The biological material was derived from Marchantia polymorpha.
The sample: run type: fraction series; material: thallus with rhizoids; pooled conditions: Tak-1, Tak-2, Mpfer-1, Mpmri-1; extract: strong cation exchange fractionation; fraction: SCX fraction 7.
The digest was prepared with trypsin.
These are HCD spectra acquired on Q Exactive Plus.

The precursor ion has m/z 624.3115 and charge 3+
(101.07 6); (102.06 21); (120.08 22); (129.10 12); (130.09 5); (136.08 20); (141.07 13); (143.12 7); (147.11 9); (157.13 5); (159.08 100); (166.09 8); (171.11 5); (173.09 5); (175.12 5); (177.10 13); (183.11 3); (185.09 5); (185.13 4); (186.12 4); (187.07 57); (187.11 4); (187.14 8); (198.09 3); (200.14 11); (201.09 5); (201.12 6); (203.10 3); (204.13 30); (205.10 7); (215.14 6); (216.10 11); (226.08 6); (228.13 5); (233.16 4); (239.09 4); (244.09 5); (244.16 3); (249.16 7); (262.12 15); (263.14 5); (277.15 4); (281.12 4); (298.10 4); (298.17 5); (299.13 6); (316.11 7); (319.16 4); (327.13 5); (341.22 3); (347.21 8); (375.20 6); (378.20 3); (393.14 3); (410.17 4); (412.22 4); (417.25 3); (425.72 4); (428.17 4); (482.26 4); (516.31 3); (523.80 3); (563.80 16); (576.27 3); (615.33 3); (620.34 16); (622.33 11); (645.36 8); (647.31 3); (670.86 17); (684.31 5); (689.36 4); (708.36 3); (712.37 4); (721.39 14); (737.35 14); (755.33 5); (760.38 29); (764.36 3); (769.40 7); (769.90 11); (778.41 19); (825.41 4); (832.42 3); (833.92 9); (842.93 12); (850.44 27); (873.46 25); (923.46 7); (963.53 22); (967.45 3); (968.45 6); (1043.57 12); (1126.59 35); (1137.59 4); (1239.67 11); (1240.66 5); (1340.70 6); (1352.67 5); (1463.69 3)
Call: DAENTTLYILDRFDGK [almost certain, 99%]
Theoretical neutral mass: 1869.9109 Da
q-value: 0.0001
Order taken from the database: D1-A2, R12-F13
Ion assignments:
102.06  immonium E
120.08  immonium F
129.10  y1-H2O
130.09  y1-NH3
136.08  immonium Y
147.11  y1
159.08  a2
173.09  int(AE-CO)
185.09  int(TT-H2O)
186.12  y2-H2O
187.07  b2
187.11  y2-NH3
187.14  int(TL-CO)
198.09  int(NT-H2O)
201.09  int(AE)
203.10  int(TT)
204.13  y2
215.14  int(TL)
216.10  int(NT)
226.08  int(EN-H2O)
244.09  int(EN)
249.16  int(LY-CO)
277.15  int(LY)
298.10  b3-H2O
316.11  b3
319.16  y3
378.20  int(TLY)
425.72  y7++
482.26  y8++
563.80  y9++
620.34  y10++
622.33  y5
670.86  y11++
712.37  y12-H2O++
721.39  y12++
737.35  y6
769.40  y13-H2O++
769.90  y13-NH3++
778.41  y13++
833.92  y14-H2O++
842.93  y14++
850.44  y7
963.53  y8
1126.59  y9
1239.67  y10